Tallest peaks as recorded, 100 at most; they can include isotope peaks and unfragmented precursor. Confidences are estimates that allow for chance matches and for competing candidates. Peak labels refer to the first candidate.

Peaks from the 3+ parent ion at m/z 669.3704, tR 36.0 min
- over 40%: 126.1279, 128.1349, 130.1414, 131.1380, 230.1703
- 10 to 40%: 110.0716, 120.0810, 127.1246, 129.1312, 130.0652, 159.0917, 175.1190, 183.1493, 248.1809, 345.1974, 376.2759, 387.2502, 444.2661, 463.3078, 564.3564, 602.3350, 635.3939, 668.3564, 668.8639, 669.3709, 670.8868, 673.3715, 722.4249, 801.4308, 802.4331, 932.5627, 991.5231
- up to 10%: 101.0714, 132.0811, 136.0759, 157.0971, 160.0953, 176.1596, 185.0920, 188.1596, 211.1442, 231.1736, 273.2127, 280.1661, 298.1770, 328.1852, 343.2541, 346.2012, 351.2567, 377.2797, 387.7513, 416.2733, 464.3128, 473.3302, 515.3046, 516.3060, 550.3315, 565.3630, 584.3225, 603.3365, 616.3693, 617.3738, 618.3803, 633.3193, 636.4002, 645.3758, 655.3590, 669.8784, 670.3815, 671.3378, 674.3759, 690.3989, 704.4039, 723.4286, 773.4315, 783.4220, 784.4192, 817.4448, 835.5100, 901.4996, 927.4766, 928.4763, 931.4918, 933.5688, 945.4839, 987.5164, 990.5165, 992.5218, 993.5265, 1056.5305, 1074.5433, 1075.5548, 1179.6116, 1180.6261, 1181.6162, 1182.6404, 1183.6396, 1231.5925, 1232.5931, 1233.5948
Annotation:
* 130.1414 = tag reporter
* 126.1279 = tag reporter
* 131.1380 = tag reporter
* 230.1703 = cleaved tag
* 128.1349 = tag reporter
* 129.1312 = tag reporter
* 801.4308 = b6
* 127.1246 = tag reporter
* 159.0917 = immonium W
* 376.2759 = y1
* 722.4249 = y5
* 564.3564 = y3
* 673.3715 = b5
* 345.1974 = b1
* 602.3350 = b4
* 463.3078 = y2
* 932.5627 = y7
* 802.4331 = b6 13C
* 183.1493 = PL-CO internal
* 669.3709 = precursor³⁺
* 635.3939 = y4
* 444.2661 = b2
* 515.3046 = b3
* 584.3225 = b4-H2O
* 211.1442 = PL internal
* 723.4286 = y5 13C
* 773.4315 = a6
* 933.5688 = y7 13C
* 1074.5433 = b8
* 280.1661 = SPL-H2O internal
* 674.3759 = b5 13C
* 298.1770 = SPL internal
* 835.5100 = y6
* 655.3590 = b5-H2O
* 603.3365 = b4 13C
* 231.1736 = cleaved tag 13C
* 346.2012 = b1 13C
* 101.0714 = immonium Q
* 377.2797 = y1 13C
* 565.3630 = y3 13C
* 1056.5305 = b8-H2O
* 636.4002 = y4 13C
* 987.5164 = b7
* 645.3758 = a5
* 783.4220 = b6-H2O
* 160.0953 = immonium W 13C
* 464.3128 = y2 13C
* 784.4192 = b6-H2O 13C
* 185.0920 = SP internal
* 1075.5548 = b8 13C
* 157.0971 = SP-CO internal
* 416.2733 = a2
* 516.3060 = b3 13C
Best candidate: (tmt)-DVASAQWSPLSATSK(tmt) (almost certain, 99%)
Mods: a TMT 6/10/11-plex tag on the N-terminus and a TMT 6/10/11-plex tag on K15
Formula: C83[13C]8H146N20[15N]2O28
Mass error: +0.4 ppm
Explained intensity: 71%
Bond coverage: 14 of 14
Protein: Titin (TTN, Q8WZ42)
Protein's organism: Homo sapiens
Measured neutral mass: 2005.089 Da
Order taken from the database: none

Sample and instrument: The specimen is from Homo sapiens. Digestion was done with trypsin. MS/MS on Q Exactive, fragmentation by HCD.